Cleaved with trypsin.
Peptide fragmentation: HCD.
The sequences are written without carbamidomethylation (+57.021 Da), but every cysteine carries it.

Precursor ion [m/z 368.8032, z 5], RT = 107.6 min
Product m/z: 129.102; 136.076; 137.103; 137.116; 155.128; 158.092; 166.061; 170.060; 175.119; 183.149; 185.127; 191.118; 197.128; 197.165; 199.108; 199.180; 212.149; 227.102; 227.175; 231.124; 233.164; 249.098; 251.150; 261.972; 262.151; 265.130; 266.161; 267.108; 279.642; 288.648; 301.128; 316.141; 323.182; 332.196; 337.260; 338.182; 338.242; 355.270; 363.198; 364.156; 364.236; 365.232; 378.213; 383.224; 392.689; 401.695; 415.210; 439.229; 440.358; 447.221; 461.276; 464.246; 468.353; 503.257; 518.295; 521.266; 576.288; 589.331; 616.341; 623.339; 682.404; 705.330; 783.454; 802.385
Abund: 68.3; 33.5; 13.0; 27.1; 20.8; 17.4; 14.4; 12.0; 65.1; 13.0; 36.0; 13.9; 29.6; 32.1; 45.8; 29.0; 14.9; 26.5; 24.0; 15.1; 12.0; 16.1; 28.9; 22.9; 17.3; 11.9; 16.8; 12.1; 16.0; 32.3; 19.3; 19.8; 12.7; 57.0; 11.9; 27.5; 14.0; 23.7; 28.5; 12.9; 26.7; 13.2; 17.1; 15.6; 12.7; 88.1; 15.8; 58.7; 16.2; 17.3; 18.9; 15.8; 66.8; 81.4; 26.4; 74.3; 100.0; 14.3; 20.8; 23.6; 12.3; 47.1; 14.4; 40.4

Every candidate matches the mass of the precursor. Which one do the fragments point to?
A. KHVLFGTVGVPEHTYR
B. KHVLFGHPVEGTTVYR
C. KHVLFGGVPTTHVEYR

A, which is KHVLFGTVGVPEHTYR. In terms of matched b and y ions, the counts are 12 for A, 5 for B and 5 for C.

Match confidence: firm, 99%
What each peak is:
m/z 136.076: Y immonium
m/z 158.092: y1-17
m/z 175.119: y1
m/z 266.161: b2
m/z 279.642: y4-18^2
m/z 288.648: y4^2
m/z 338.182: y2
m/z 365.232: b3
m/z 383.224: b7-18^2
m/z 392.689: y6-18^2
m/z 401.695: y6^2
m/z 439.229: y3
m/z 576.288: y4
m/z 682.404: b6
m/z 705.330: y5
m/z 783.454: b7
m/z 802.385: y6